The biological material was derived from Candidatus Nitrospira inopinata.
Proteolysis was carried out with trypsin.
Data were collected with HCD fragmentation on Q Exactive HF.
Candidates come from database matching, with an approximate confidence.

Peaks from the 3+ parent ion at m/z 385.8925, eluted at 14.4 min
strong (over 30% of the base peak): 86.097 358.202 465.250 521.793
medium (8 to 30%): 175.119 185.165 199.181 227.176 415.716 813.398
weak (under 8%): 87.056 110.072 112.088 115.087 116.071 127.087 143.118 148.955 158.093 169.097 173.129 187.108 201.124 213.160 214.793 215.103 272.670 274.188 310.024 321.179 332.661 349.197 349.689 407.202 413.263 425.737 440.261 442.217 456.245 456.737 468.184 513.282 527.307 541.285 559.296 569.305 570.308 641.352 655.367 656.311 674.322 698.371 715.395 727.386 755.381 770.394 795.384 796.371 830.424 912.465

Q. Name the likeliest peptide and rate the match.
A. ILVDGNNRVR
Chance of being right: 0.99
Alternative assignments: none in contention

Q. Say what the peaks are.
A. 86.097 is L/I immonium, 87.056 is N immonium, 112.088 is R-NH3 immonium, 158.093 is y1-NH3, 175.119 is y1, 185.165 is LV-CO internal, 187.108 is VD-CO internal, 199.181 is a2, 213.160 is LV internal, 215.103 is VD internal, 227.176 is b2, 272.670 is y4^2, 274.188 is y2, 321.179 is y5-NH3^2, 349.689 is y6-NH3^2, 358.202 is y6^2, 407.202 is y7-NH3^2, 413.263 is y3-NH3, 415.716 is y7^2, 442.217 is GNNR internal, 456.245 is y8-H2O^2, 456.737 is y8-NH3^2, 465.250 is y8^2, 513.282 is y9-NH3^2, 521.793 is y9^2, 527.307 is y4-NH3, 641.352 is y5-NH3, 698.371 is y6-NH3, 715.395 is y6, 813.398 is y7-NH3, 830.424 is y7, 912.465 is y8-NH3